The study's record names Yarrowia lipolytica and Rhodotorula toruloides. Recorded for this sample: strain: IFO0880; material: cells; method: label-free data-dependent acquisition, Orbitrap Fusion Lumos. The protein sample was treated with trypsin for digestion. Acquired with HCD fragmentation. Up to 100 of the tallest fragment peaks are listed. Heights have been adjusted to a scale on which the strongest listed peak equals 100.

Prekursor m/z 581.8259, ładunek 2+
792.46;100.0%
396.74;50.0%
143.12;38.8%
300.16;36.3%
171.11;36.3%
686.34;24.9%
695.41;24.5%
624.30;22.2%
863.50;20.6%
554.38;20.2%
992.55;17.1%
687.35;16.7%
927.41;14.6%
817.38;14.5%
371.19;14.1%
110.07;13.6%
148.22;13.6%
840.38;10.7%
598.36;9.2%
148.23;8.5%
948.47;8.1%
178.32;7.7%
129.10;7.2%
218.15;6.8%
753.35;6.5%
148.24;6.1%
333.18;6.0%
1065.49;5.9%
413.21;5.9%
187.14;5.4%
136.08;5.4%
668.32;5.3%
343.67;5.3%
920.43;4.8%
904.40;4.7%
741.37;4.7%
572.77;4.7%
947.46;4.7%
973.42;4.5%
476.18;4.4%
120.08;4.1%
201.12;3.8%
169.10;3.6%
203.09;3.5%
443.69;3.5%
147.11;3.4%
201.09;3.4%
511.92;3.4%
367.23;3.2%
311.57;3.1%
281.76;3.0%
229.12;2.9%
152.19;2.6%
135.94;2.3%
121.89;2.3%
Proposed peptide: AVEAPPPASPVK [99%]
Formula: C53H87N13O16
Error: -1.8 ppm
Share of listed intensity explained: 56%
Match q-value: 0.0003
Observed mass: 1161.637 Da
Order not fixed by the main ion series: A1-V2, P7-V11
Explained peaks:
129.10 → y1-H2O
143.12 → a2
147.11 → y1
169.10 → int. AP
171.11 → b2
201.09 → int. EA
201.12 → int. VE-CO
229.12 → int. VE
300.16 → b3
371.19 → b4
396.74 → y8++
598.36 → y6
695.41 → y7
792.46 → y8
863.50 → y9
992.55 → y10